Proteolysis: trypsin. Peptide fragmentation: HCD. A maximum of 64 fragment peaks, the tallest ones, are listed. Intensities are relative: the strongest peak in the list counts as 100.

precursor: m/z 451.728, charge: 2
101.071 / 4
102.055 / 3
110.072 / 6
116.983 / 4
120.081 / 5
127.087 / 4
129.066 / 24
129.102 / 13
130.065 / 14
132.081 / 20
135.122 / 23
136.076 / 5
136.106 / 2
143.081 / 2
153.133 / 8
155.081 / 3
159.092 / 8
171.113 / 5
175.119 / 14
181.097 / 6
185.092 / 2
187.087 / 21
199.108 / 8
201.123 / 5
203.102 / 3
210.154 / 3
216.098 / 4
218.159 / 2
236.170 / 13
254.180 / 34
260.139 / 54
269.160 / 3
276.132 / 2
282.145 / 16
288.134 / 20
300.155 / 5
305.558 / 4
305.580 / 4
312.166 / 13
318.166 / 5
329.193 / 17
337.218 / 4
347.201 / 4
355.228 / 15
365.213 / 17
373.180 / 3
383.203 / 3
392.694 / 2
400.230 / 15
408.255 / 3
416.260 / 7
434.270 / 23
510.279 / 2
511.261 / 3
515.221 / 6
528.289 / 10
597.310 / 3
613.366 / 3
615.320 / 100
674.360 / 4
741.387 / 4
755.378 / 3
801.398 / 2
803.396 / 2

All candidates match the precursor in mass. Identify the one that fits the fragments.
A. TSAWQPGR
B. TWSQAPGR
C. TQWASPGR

(B)

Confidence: firm
What each peak is:
mz,ion
101.07,imm Q
127.09,internal PG-28
155.08,internal PG
159.09,imm W
175.12,y1
216.10,internal SQ
260.14,a2
288.13,b2
312.17,y3-17
329.19,y3
383.20,y4-17
392.69,y7-17^2
400.23,y4
511.26,y5-17
528.29,y5
597.31,y6-18
615.32,y6
801.40,y7